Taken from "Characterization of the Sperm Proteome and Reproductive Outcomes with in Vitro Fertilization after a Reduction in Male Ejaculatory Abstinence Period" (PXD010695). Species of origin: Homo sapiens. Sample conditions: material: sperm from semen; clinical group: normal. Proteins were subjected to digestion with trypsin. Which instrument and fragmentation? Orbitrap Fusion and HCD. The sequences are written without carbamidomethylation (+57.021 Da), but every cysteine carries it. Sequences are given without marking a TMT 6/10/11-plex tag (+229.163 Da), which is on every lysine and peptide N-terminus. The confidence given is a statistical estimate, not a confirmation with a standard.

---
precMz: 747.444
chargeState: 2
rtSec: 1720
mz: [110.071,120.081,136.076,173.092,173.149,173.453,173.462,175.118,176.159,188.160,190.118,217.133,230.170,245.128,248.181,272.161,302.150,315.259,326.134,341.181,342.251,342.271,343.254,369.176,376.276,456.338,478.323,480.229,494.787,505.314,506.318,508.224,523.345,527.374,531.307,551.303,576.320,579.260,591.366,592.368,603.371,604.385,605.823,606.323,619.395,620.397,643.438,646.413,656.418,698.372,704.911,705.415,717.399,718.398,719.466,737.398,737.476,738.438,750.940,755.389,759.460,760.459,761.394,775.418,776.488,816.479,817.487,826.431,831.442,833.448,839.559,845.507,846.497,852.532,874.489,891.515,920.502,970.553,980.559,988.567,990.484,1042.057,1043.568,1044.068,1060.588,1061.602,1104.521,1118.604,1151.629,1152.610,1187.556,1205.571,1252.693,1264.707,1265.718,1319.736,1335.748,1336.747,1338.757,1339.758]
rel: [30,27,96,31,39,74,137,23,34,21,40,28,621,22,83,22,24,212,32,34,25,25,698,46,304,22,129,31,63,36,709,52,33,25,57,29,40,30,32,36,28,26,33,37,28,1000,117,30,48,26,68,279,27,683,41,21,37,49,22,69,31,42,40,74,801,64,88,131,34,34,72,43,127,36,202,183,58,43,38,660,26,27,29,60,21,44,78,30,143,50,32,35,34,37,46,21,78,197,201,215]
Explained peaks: 120.08 (imm(F)), 136.08 (imm(Y)), 217.13 (internal PF-CO), 230.17 (whole tag), 245.13 (internal PF), 315.26 (a1), 343.25 (b1), 369.18 (internal PN[+0.9840]GV), 376.28 (y1), 478.32 (a2), 494.79 (y7++), 506.32 (b2), 523.35 (y2), 576.32 (y8++), 603.37 (b3), 620.40 (y3), 718.40 (b4), 719.47 (y4), 738.44 (precursor-H2O++), 759.46 (y5-NH3), 775.42 (b5), 776.49 (y5), 846.50 (a6), 874.49 (b6), 891.52 (y6), 988.57 (y7), 1118.60 (b8), 1151.63 (y8)
Sequence: LYPN[+0.9840]GVPFK
Chance of being right: 0.99
Alternatives: nothing close
Modifications: deamidation on N4
Chemical formula: C67[13C]8H114N12[15N]2O17
Theoretical neutral mass: 1492.8695 Da
Intensity explained: 65%
Bonds covered: 8 of 8
From protein: UBX domain-containing protein 11 (UBXN11, Q5T124)
Protein's organism: Homo sapiens
Neutral mass: 1492.873 Da